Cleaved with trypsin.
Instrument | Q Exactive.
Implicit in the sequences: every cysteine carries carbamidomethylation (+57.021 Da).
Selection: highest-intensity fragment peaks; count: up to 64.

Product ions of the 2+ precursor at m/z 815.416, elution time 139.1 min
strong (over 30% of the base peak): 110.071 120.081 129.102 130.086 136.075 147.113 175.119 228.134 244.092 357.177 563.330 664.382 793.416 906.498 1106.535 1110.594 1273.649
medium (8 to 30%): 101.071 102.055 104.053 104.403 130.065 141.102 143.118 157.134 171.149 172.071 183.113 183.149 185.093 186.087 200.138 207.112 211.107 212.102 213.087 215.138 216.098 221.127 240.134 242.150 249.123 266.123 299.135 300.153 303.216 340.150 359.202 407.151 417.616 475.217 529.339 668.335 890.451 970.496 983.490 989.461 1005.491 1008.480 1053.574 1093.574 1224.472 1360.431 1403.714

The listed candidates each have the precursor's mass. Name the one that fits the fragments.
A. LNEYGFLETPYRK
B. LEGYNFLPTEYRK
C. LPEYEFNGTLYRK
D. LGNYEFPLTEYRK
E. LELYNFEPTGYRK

LNEYGFLETPYRK (A). Counting the matched b and y ions gives 11 for A, 6 for B, 2 for C, 4 for D and 2 for E.

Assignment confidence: 99%
Fragment annotation: b_2 = 228.134 | y_1-H2O = 129.102 | Imm-Y = 136.075 | Imm-F = 120.081 | y_9 = 1110.594 | b_3 = 357.177 | NE internal = 244.092 | y_5 = 664.382 | y_6 = 793.416 | y_7 = 906.498 | y_10 = 1273.649 | y_4 = 563.330 | y_1-NH3 = 130.086 | y_1 = 147.113 | b_2-NH3 = 211.107 | y_8 = 1053.574 | Imm-E = 102.055 | NE-CO internal = 216.098 | b_3-NH3 = 340.150 | y_9-NH3 = 1093.574 | a_2 = 200.138 | y_2 = 303.216